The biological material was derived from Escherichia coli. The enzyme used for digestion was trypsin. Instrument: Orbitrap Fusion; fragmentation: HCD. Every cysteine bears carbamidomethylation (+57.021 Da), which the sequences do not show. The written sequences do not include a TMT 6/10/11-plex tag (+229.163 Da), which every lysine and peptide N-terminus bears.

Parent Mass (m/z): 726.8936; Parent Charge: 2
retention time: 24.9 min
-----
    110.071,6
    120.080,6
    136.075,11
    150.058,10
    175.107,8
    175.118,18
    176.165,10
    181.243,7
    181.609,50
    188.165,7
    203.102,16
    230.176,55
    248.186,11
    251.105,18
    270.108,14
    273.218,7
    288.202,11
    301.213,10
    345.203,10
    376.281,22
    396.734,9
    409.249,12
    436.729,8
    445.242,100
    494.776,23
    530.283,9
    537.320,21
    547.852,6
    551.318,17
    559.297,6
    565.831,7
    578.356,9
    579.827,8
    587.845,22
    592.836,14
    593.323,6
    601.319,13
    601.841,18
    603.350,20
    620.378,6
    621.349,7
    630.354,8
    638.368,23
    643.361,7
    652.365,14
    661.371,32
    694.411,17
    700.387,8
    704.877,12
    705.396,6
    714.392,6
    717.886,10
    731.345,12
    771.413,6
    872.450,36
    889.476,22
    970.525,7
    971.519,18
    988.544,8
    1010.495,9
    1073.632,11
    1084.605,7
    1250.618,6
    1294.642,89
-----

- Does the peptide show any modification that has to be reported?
  Nope.

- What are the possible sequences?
  AYRPGDVLTTM
Probability correct: 99%

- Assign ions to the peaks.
  150.058,y1 +M
251.105,y2 +T
620.378,b3 +AYR
889.476,b6 +PGD
445.242,b6^2
988.544,b7 +V
494.776,b7^2
551.318,b8^2 +L
601.841,b9^2 +T
652.365,b10^2 +T
603.350,b3-17
872.450,b6-17
436.729,b6-17^2
970.525,b7-18
971.519,b7-17
1084.605,b8-17
592.836,b9-18^2
593.323,b9-17^2
643.361,b10-18^2
717.886,precursor-18^2
270.108,internal-PGD
136.075,imm(Y)

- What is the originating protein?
  Cytosol aminopeptidase (pepA, P68768), residues 331 to 341.

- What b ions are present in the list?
  b3, b6, b7, b8, b9 and b10.

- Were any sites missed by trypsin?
  It has none.